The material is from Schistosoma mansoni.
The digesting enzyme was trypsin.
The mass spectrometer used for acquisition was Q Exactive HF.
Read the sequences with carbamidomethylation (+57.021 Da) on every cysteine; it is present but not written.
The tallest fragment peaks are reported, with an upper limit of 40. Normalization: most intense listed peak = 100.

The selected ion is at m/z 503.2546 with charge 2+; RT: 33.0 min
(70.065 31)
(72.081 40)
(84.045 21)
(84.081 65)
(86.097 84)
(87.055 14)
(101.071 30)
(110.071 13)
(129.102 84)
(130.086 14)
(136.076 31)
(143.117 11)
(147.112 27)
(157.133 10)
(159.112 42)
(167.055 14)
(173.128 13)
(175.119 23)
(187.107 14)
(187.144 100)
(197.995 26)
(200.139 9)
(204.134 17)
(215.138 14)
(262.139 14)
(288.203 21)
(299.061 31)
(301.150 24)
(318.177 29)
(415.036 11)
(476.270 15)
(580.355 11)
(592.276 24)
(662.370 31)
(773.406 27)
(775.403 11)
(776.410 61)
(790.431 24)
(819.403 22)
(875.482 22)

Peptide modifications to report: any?
None.

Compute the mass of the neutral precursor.
Mass (neutral) 1004.495 Da, computed as (m/z − 1.00728) × 2.

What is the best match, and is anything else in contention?
SVNIDVACK (very strong, 99%)

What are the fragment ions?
{"147.11": "y1 +K", "592.28": "y5", "819.40": "y7 +NI", "187.11": "b2 +SV", "301.15": "b3 +N", "129.10": "y1-H2O", "130.09": "y1-NH3", "159.11": "a2", "72.08": "imm V", "84.08": "imm K-NH3", "86.10": "imm L/I", "87.06": "imm N"}

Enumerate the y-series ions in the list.
y1, y5 and y7.

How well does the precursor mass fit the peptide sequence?
A theoretical m/z of 503.2553 puts the error at -1.4 ppm.

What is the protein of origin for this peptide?
Retinol dehydrogenase 12 (A0A3Q0KVF6), residues 75 to 83.

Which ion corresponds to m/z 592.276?
The annotation at m/z 592.276 is y5, which stands for the last 5 residues (DVACK), charge 1+.